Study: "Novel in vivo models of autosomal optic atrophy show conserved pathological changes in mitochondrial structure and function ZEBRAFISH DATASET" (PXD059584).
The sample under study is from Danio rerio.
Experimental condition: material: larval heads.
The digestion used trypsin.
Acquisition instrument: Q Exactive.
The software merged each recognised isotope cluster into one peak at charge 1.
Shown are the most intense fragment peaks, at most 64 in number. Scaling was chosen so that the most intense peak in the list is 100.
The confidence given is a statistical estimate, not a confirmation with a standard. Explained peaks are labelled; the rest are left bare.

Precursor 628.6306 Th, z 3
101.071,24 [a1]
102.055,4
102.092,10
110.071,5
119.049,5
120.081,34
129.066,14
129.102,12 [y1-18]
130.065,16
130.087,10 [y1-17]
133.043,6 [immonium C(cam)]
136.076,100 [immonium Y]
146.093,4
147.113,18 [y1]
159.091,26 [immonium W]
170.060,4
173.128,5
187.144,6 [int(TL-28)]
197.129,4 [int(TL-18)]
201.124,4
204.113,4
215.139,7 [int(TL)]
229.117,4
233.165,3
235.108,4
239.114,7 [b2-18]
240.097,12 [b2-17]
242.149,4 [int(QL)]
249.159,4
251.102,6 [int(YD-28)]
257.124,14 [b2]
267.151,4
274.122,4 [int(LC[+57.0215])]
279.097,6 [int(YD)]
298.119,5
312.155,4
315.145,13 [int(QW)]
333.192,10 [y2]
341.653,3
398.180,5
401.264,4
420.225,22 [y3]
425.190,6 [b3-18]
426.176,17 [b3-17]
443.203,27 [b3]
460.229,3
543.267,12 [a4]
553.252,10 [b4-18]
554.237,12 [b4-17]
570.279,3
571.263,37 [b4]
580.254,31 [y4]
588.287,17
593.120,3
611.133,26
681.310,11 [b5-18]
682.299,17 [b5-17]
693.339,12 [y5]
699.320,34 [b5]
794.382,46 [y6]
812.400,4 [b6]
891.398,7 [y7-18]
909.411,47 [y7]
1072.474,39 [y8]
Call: QQWQQLYDTLC[+57.0215]SWK
Estimated confidence: almost certain, 99%
Other candidates: none found
Molecular formula: C85H122N22O25S
Theoretical neutral mass: 1882.8672 Da
From protein: Eukaryotic translation initiation factor 3 subunit M (eif3m, Q7T3B0)
Protein positions: 345-358
Neutral mass: 1882.870 Da
Residues the ladder does not order: none